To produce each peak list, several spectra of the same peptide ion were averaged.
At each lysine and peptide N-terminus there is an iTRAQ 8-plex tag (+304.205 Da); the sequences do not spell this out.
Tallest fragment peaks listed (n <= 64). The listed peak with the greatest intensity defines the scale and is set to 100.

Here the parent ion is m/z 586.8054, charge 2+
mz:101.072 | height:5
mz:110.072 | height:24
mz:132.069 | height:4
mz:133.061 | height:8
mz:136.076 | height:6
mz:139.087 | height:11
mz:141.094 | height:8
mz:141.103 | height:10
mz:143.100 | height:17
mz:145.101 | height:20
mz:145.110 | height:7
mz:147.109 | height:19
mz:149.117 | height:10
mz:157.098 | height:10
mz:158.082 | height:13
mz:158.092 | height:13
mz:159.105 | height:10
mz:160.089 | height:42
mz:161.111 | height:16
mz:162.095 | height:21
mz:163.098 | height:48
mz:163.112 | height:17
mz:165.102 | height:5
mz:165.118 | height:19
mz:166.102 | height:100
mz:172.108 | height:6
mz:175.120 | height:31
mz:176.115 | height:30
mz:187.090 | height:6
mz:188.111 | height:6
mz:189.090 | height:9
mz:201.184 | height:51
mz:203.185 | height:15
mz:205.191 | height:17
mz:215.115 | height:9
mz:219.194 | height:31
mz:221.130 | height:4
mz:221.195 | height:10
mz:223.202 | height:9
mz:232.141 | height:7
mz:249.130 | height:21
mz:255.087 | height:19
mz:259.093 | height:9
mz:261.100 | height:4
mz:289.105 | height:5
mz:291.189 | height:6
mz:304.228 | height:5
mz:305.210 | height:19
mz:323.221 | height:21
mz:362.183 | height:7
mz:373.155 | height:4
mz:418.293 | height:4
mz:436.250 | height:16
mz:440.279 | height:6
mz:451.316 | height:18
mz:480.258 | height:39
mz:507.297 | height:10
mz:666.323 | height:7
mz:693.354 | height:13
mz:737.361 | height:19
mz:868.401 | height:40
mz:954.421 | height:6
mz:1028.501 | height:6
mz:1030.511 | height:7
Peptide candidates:
1) MAADTFGR (prob. 99%)
Modifications: only the fixed ones | Theoretical neutral mass: 1171.5962 Da | From protein: Protease 3 (ptrA, P05458) | Position in protein: 247-254 | Species: Escherichia coli
Fragment ions: 480.258 -> y4 | 175.120 -> y1 | 305.210 -> tag ion | 737.361 -> y7 | 436.250 -> b1 | 693.354 -> b4 | 158.092 -> y1-NH3 | 507.297 -> b2 | 215.115 -> y2-NH3 | 232.141 -> y2 | 362.183 -> y3-NH3 | 666.323 -> y6

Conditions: The sample under study is from Escherichia coli. Fragmentation was carried out by HCD.